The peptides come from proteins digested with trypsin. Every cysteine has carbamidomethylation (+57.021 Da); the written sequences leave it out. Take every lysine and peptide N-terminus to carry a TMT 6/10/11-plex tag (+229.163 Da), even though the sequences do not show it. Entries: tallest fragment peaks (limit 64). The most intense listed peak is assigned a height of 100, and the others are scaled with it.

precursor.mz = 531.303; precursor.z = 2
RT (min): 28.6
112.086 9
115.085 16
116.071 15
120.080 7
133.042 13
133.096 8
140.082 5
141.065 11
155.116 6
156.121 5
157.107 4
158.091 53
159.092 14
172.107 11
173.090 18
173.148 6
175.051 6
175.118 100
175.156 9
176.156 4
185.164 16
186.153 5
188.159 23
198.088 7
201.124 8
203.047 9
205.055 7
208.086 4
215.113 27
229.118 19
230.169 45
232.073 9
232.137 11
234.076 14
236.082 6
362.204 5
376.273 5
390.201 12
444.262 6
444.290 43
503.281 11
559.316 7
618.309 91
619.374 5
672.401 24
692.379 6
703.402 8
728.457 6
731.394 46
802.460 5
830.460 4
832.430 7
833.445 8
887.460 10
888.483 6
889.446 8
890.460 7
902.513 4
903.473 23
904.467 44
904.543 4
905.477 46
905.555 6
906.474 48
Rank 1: CIDLVGR (0.50); CLDLVGR (0.50)
Ion assignments, taking the likeliest candidate: imm(R-NH3) at 112.09; imm(C(cam)) at 133.04; y1-H2O at 157.11; y1-NH3 at 158.09; y1 at 175.12; int(ID-CO) at 201.12; y2-NH3 at 215.11; int(ID) at 229.12; tag ion at 230.17; y2 at 232.14; a1 at 362.20; b1 at 390.20; y4 at 444.29; b2 at 503.28; y5 at 559.32; b3 at 618.31; y6 at 672.40; a4 at 703.40; b4 at 731.39; a5 at 802.46; b5 at 830.46